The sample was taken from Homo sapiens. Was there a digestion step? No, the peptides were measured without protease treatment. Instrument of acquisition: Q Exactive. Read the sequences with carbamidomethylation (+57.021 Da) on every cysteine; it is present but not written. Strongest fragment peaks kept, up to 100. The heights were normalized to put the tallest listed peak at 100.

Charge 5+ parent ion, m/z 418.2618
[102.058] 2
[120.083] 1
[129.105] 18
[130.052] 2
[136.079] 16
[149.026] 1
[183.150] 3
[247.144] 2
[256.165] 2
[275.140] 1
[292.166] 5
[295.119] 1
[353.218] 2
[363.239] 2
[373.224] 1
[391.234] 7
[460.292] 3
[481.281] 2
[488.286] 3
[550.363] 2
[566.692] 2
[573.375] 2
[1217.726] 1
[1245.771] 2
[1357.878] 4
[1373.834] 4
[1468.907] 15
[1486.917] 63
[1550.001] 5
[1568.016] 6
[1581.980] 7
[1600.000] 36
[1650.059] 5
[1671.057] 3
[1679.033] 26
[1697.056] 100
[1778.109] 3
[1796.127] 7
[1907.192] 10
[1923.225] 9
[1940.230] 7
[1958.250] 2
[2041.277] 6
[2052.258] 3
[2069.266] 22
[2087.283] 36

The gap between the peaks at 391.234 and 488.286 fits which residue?
The gap is 97.052, which matches proline (P), residue mass 97.053.

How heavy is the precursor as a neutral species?
2086.273 Da, obtained as 5 × (m/z − 1.00728).

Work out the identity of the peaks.
1217.73 [y10], 1373.83 [y11 +R], 1486.92 [y12 +I], 1600.00 [y13 +L], 1697.06 [y14 +P], 1796.13 [y15 +V], 292.17 [b2 +YK], 391.23 [b3 +V], 488.29 [b4 +P], 1940.23 [b16], 130.05 [y1-18], 1468.91 [y12-18], 1581.98 [y13-18], 1679.03 [y14-18], 1778.11 [y15-18], 1907.19 [y16-17], 275.14 [b2-17], 373.22 [b3-18], 363.24 [a3], 460.29 [a4], 2087.28 [p]

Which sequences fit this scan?
YKVPLIRKKSLRRTLSE
Certainty: 99%

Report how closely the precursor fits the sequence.
A theoretical m/z of 418.2621 puts the error at -0.6 ppm.